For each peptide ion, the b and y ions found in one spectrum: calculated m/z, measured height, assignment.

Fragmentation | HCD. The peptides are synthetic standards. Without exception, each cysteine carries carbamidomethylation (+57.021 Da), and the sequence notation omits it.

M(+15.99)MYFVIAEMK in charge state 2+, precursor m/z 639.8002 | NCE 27
147.113 9 y1
278.153 21 y2
279.083 43 b2
407.196 6 y3
442.146 52 b3
478.233 19 y4
589.215 7 b4
591.317 34 y5
688.283 6 b5
690.385 39 y6
837.454 88 y7
1000.517 100 y8
1131.558 17 y9

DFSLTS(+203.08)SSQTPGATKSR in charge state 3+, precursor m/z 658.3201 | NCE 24
263.103 57 b2
350.135 39 b3
358.706 22 y7²⁺
463.219 19 b4
516.775 7 y10²⁺
560.291 25 y11²⁺
564.266 27 b5
705.347 18 y12²⁺
716.405 73 y7
755.871 63 y13²⁺
812.413 31 y14²⁺
817.453 11 y8
855.929 100 y15²⁺
945.511 20 y9

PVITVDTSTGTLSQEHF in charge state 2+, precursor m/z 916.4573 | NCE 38
197.128 100 b2
303.145 34 y2
310.213 17 b3
411.260 11 b4
432.188 7 y3
560.246 4 y4
625.356 2 b6
647.278 15 y5
760.362 4 y6
861.410 3 y7
918.432 5 y8
1019.479 3 y9
1106.511 3 y10
1207.559 3 y11
1322.586 4 y12
1421.654 2 y13
1522.702 2 y14

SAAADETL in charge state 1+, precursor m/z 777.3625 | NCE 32
159.076 38 b2
230.114 100 b3
233.150 32 y2
301.151 35 b4
416.178 33 b5
545.220 10 b6
646.268 11 b7

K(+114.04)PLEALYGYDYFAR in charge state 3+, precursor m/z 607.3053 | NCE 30
175.119 9 y1
246.156 7 y2
327.184 2 b5²⁺
383.727 2 b6²⁺
393.224 22 y3
417.693 4 y6²⁺
453.282 5 b3
465.258 2 b7²⁺
493.769 2 b8²⁺
527.735 7 y8²⁺
556.288 54 y4
582.325 10 b4
653.362 53 b5
671.315 77 y5
766.446 78 b6
834.378 33 y6
891.400 100 y7
929.509 12 b7
986.531 17 b8
1054.463 27 y8
1264.621 2 b10

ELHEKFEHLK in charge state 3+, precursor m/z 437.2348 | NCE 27
147.113 38 y1
199.132 3 y3²⁺
243.134 6 b2
260.197 21 y2
337.187 16 y5²⁺
380.193 14 b3
397.256 17 y3
401.235 12 y6²⁺
465.756 24 y7²⁺
509.235 3 b4
525.754 14 b8²⁺
526.298 19 y4
534.285 100 y8²⁺
582.296 60 b9²⁺
590.827 14 y9²⁺
637.330 5 b5
673.367 25 y5
784.399 8 b6
801.462 8 y6
930.504 6 y7

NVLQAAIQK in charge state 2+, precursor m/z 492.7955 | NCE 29
147.113 23 y1
214.119 38 b2
275.171 12 y2
327.203 11 b3
386.240 4 y7²⁺
388.255 11 y3
459.293 10 y4
526.298 2 b5
530.330 28 y5
597.336 2 b6
658.388 38 y6
771.472 100 y7

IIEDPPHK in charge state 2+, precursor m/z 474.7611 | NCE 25
147.113 3 y1
227.175 50 b2
284.172 3 y2
356.218 5 b3
361.677 2 y6²⁺
381.224 3 y3
418.219 14 y7²⁺
471.245 18 b4
478.277 100 y4
593.304 12 y5
722.347 90 y6
802.409 2 b7
835.431 22 y7

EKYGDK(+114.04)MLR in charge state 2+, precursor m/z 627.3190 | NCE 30
175.119 11 y1
258.145 5 b2
288.203 5 y2
419.243 8 y3
421.208 15 b3
498.750 13 y7²⁺
562.798 21 y8²⁺
593.257 4 b5
661.381 20 y4
776.408 10 y5
833.430 59 y6
996.493 100 y7

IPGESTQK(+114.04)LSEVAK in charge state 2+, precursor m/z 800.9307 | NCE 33
147.113 16 y1
211.144 8 b2
218.150 27 y2
317.218 13 y3
397.208 5 b4
446.261 5 y4
533.293 19 y5
646.377 21 y6
695.862 7 y12²⁺
713.346 4 b7
744.389 100 y13²⁺
888.515 15 y7
955.484 14 b8
1016.573 7 y8
1117.621 10 y9
1204.653 17 y10
1383.711 4 b12
1390.717 19 y12
1487.770 6 y13

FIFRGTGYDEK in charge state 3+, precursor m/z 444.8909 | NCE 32
147.113 37 y1
261.160 8 b2
276.155 58 y2
391.182 8 y3
463.222 4 y8²⁺
536.757 100 y9²⁺
554.246 2 y4
593.299 47 y10²⁺
611.267 4 y5
712.315 1 y6
769.336 7 y7
925.437 1 y8
1057.510 3 b9

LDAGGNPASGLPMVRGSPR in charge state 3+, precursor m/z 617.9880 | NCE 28
229.118 12 b2
300.155 2 b3
414.198 1 b5
450.248 4 y8²⁺
528.241 6 b6
535.300 8 y10²⁺
578.816 9 y11²⁺
614.335 7 y12²⁺
662.861 100 y13²⁺
719.883 8 y14²⁺
748.394 10 y15²⁺
776.904 22 y16²⁺
812.423 23 y17²⁺
869.936 13 y18²⁺

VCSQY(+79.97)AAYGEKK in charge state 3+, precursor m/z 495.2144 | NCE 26
147.113 3 y1
260.106 17 b2
275.208 9 y2
312.671 9 y5²⁺
348.190 3 y6²⁺
383.708 2 y7²⁺
404.250 1 y3
461.272 17 y4
475.197 4 b4
505.223 4 y8²⁺
569.252 4 y9²⁺
612.768 100 y10²⁺
624.335 19 y5
692.784 65 y11²⁺
695.372 13 y6
718.227 11 b5
766.409 6 y7
789.264 7 b6
860.301 6 b7
1009.439 8 y8

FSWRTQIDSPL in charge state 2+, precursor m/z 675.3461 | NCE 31
229.155 100 y2
235.108 4 b2
316.187 13 y3
403.701 1 b6²⁺
460.243 1 b7²⁺
517.756 3 b8²⁺
561.272 2 b9²⁺
577.288 4 b4
609.799 3 b10²⁺
678.336 2 b5
806.394 8 b6
919.478 11 b7
929.505 2 y8
1034.505 33 b8
1115.584 3 y9
1121.537 44 b9
1202.616 1 y10